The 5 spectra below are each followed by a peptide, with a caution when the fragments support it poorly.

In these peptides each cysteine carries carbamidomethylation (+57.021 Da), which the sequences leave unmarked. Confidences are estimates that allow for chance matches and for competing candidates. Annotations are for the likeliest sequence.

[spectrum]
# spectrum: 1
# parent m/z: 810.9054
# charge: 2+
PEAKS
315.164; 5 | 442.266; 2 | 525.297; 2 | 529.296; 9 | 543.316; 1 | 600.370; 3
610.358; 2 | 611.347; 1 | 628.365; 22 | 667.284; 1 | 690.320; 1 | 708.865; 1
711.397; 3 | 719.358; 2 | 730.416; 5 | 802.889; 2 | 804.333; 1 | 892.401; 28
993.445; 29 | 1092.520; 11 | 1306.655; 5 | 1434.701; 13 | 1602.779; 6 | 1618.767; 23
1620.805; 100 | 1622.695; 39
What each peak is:
ion	m/z
y7+	667.284
y9+ +PQ	892.401
y10+ +T	993.445
y11+ +V	1092.520
y12+ +K[hydroxyisobutyryl]	1306.655
y13+ +Q	1434.701
b3+ +SVQ	315.164
b4+ +K[hydroxyisobutyryl]	529.296
b5+ +V	628.365
y13-H2O++	708.865
b5-H2O+	610.358
b5-NH3+	611.347
b6-H2O+	711.397
a5+	600.370
precursor+	1620.805
int(VQK[hydroxyisobutyryl])	442.266
int(QK[hydroxyisobutyryl]VT)	543.316
Suggested sequence: SVQK[hydroxyisobutyryl]VTPQSDGSSSK
ID confidence: 0.40
Other possibilities: none of these (0.60)
Precursor neutral mass: 1619.796 Da

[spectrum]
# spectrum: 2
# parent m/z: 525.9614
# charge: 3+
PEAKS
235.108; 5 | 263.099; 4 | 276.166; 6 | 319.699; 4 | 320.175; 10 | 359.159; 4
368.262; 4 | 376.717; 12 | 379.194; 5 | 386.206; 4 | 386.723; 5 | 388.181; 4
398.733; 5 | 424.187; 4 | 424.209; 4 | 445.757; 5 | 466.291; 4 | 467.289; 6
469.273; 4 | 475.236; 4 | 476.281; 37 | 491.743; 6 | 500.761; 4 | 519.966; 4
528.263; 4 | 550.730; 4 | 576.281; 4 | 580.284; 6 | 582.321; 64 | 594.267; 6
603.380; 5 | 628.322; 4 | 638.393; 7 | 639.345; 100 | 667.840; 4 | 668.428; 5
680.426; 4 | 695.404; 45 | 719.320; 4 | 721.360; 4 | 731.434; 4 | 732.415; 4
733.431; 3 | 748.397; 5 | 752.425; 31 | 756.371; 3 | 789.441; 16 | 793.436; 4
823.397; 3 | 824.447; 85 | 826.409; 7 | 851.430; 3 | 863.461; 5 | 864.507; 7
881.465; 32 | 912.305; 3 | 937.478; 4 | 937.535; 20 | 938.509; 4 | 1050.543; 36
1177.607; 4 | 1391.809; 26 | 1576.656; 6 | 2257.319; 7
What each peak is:
ion	m/z
y3+ +K[hydroxyisobutyryl]SR	476.281
y4+ +Y	639.345
y4++	320.175
y5+ +L	752.425
y5++	376.717
y6+ +E	881.465
b4+	386.206
b6+ +PV	582.321
b7+ +I	695.404
b8+ +E	824.447
b9+ +L	937.535
b9++	469.273
y6-H2O+	863.461
Suggested sequence: DAAKPVIELYK[hydroxyisobutyryl]SR
ID confidence: 0.90
Chemical formula: C71H118N18O22 | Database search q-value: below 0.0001 | Precursor neutral mass: 1574.862 Da

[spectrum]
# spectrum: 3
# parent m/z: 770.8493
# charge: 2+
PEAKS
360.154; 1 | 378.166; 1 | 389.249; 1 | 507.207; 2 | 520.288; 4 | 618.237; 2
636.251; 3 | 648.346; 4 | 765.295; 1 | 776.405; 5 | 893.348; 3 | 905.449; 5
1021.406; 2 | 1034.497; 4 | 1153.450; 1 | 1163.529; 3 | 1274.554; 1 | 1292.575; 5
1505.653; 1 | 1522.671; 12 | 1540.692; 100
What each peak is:
ion	m/z
y2+ +K[hydroxyisobutyryl]R	389.249
y3+ +M	520.288
y4+ +Q	648.346
y5+ +Q	776.405
y6+ +E	905.449
y7+ +E	1034.497
y8+ +E	1163.529
y9+ +E	1292.575
b3+ +FTE	378.166
b4+ +E	507.207
b5+ +E	636.251
b6+ +E	765.295
b7+ +Q	893.348
b8+ +Q	1021.406
y9-H2O+	1274.554
b3-H2O+	360.154
b5-H2O+	618.237
precursor+	1540.692
Suggested sequence: FTEEEEQQMK[hydroxyisobutyryl]R
ID confidence: 0.90
Chemical formula: C64H101N17O25S | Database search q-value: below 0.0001 | Precursor neutral mass: 1539.684 Da

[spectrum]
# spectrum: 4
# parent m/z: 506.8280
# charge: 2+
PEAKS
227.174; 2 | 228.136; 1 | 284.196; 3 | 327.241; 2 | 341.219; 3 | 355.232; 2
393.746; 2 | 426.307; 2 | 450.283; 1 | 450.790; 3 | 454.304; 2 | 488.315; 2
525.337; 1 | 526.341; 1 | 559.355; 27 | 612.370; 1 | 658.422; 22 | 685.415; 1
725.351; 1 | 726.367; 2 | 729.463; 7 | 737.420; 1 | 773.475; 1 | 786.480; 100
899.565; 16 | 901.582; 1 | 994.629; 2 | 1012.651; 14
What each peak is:
ion	m/z
y3+ +K[hydroxyisobutyryl]VR	488.315
y4+ +A	559.355
y5+ +V	658.422
y6+ +A	729.463
y7+ +G	786.480
y7++	393.746
y8+ +L	899.565
y8++	450.283
b2+ +IL	227.174
b3+ +G	284.196
b4+ +A	355.232
b5+ +V	454.304
b6+ +A	525.337
a5+	426.307
precursor+	1012.651
int(LGAV)	341.219
Suggested sequence: ILGAVAK[hydroxyisobutyryl]VR
ID confidence: 0.90
Chemical formula: C46H85N13O12 | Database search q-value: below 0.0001 | Precursor neutral mass: 1011.641 Da

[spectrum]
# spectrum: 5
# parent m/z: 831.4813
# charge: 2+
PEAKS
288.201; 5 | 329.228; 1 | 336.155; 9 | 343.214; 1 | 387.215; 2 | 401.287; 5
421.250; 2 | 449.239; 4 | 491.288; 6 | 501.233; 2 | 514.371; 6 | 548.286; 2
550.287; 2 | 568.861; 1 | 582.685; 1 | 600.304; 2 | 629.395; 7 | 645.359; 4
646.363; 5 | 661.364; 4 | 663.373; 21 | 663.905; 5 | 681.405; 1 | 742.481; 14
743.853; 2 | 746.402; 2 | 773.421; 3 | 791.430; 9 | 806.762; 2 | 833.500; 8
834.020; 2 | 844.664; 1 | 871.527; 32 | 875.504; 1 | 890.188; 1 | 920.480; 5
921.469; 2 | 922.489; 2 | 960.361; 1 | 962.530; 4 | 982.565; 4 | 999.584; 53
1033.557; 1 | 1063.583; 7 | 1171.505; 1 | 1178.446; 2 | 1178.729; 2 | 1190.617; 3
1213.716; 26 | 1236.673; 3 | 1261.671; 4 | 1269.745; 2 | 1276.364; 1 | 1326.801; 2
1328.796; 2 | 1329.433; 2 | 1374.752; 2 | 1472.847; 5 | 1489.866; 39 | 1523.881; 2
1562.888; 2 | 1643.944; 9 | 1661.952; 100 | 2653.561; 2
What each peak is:
ion	m/z
y2+ +LR	288.201
y3+ +L	401.287
y4+ +L	514.371
y5+ +D	629.395
y6+ +L	742.481
y7+ +E	871.527
y8+ +Q	999.584
y9+ +K[hydroxyisobutyryl]	1213.716
y10+ +L	1326.801
y10++	663.905
y11+ +Y	1489.866
b3+ +TAY	336.155
b4+ +L	449.239
b5+ +K[hydroxyisobutyryl]	663.373
b6+ +Q	791.430
b7+ +E	920.480
b8+ +L	1033.557
b10+ +DL	1261.671
b11+ +L	1374.752
y8-NH3+	982.565
y8-H2O++	491.288
y11-NH3+	1472.847
b5-H2O+	645.359
b6-H2O+	773.421
b6-H2O++	387.215
precursor+	1661.952
Suggested sequence: TAYLK[hydroxyisobutyryl]QELDLLLR
ID confidence: 0.90
Chemical formula: C76H128N18O23 | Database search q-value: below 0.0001 | Precursor neutral mass: 1660.948 Da

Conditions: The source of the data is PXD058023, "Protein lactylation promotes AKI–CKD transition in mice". Organism: Mus musculus. Digest: trypsin. Instrument | timsTOF Pro. These are deconvoluted peaks, so an ion of higher charge, the precursor included, can appear at its 1+ m/z.